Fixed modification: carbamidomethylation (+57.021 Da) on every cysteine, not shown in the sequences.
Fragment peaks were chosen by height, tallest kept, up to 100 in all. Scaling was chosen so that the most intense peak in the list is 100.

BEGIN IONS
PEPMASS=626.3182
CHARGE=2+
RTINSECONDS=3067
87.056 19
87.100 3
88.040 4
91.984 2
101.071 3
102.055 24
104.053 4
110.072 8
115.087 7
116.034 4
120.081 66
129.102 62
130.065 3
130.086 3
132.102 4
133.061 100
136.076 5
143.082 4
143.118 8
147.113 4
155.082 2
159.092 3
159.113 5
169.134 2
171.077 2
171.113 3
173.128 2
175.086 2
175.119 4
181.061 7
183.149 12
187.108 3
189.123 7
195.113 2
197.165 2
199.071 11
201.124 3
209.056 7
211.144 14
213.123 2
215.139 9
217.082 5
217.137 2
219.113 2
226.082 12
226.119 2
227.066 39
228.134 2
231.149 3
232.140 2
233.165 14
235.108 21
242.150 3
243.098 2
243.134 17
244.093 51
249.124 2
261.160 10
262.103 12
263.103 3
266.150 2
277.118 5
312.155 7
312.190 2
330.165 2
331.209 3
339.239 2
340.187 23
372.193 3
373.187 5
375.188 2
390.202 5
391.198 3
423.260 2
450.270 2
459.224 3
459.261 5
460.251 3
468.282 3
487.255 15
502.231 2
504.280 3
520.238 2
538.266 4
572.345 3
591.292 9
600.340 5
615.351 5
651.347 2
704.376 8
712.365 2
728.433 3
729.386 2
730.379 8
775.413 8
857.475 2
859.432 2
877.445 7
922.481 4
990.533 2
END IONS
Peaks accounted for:
133.06,y(1) +N
262.10,y(2) +E
375.19,y(3) +L
263.10,b(2) +DF
391.20,b(3) +K
730.38,b(6) +PLE
877.45,b(7) +F
990.53,b(8) +L
116.03,y(1)-NH3
244.09,y(2)-H2O
373.19,b(3)-H2O
712.37,b(6)-H2O
859.43,b(7)-H2O
487.26,b(8)-NH3++
88.04,a(1)
235.11,a(2)
339.24,internal KPL
340.19,internal PLE
372.19,internal LEF-H2O
390.20,internal LEF
468.28,internal KPLE
600.34,internal PLEFL
729.39,internal PLEFLE
87.06,imm(N)
102.06,imm(E)
120.08,imm(F)
Proposed sequence: DFKPLEFLEN [firm]
PTMs: none | Theoretical neutral mass: 1250.6183 Da | Order not shown by the fragments: D1-F2, P4-E6

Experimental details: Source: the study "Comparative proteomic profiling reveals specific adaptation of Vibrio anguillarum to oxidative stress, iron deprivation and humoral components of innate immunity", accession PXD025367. Sample details: organism: Vibrio anguillarum. Proteolysis was carried out with trypsin. Instrument and fragmentation method: Q Exactive, HCD.